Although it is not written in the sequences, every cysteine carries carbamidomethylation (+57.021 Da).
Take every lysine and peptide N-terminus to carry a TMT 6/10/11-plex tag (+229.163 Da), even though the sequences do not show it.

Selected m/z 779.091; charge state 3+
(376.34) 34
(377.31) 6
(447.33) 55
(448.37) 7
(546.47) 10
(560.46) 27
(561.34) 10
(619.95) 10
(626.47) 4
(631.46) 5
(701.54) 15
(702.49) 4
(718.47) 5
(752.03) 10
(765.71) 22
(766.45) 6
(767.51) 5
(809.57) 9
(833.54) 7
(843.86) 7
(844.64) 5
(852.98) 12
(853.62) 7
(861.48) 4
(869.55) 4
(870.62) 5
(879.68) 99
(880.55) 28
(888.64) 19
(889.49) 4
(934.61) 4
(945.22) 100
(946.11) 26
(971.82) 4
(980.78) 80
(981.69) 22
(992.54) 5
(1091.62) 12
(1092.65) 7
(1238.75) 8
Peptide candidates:
* SSSGILSMVFYTDSAIAK | 99%
Formula: C99[13C]8H173N21[15N]2O32S
Calculated monoisotopic mass: 2334.2547 Da
Share of listed intensity explained: 78%
Bond coverage: 11 of 17
Taxon: Homo sapiens
Order not fixed by the main ion series: S1-S7
Peak assignments: b16^2+ 945.22, b15-18^2+ 879.68, b17^2+ 980.78, y2 447.33, y1 376.34, y3 560.46, b15^2+ 888.64, b11^2+ 701.54, b14^2+ 852.98, b9 1091.62, b10^2+ 619.95, b12^2+ 752.03, y3 isotope 561.34, b9^2+ 546.47, b13^2+ 809.57, b10 1238.75, b9 isotope 1092.65, y6 833.54, y2 isotope 448.37, y1 isotope 377.31, b8 992.54, y5 718.47, y4 631.46, y7 934.61, b7 861.48

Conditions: Sample species: Homo sapiens. Protease used: trypsin. Setup: Orbitrap Fusion, CID. Fragment m/z values are accurate only to about 0.5.